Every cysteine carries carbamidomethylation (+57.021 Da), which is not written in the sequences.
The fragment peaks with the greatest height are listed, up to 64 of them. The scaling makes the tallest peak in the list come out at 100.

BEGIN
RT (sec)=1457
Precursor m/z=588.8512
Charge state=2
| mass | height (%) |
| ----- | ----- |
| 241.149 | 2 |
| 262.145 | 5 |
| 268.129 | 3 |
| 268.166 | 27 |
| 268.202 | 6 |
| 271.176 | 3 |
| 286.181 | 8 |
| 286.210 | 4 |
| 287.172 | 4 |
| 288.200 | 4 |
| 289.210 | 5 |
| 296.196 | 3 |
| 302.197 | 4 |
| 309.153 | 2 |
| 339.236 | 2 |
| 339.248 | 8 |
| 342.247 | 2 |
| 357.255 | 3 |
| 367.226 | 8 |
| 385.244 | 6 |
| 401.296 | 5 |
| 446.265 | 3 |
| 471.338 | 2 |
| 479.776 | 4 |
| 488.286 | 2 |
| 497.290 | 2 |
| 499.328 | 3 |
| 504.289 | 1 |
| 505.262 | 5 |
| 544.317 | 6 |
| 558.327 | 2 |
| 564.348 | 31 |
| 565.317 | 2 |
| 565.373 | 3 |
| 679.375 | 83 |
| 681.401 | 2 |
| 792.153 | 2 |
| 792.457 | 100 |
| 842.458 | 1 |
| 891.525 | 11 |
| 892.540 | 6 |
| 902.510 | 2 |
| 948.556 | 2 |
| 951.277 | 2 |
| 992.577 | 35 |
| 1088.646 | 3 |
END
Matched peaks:
  268.166 b_3-H2O+
  271.176 y_2-NH3+
  288.200 y_2+
  385.244 b_4+
  446.265 y_7++
  505.262 internal-IDYL
  564.348 y_4+
  679.375 y_5+
  792.457 y_6+
  891.525 y_7+
  992.577 y_8+
  1088.646 y_9-NH3+
Call: ALTVIDYLIR
Est. probability: 0.99
Not ruled out: n/a
Modifications: none | Calculated monoisotopic mass: 1175.6914 Da | Bonds covered: 6 of 9 | From protein: Epsin-1 (ENT1, Q12518) | Protein's organism: Saccharomyces cerevisiae | Observed mass: 1175.688 Da | Order taken from the database: A1-L2, Y7-L8, I9-R10

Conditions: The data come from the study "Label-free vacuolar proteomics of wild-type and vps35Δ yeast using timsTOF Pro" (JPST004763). The sample was sourced from Saccharomyces cerevisiae. Vacuoles were isolated from wild-type and vps35 deletion Saccharomyces cerevisiae grown to stationary phase and analysed by label-free proteomics. The aim was to identify retromer cargoes that accumulate in vacuoles when the retromer subunit Vps35 is missing. Sample details: strain: BY4741; material: isolated vacuoles; genotype: vps35 deletion; time: stationary phase. Enzymatic digestion was performed using trypsin. The spectra were recorded on timsTOF Pro.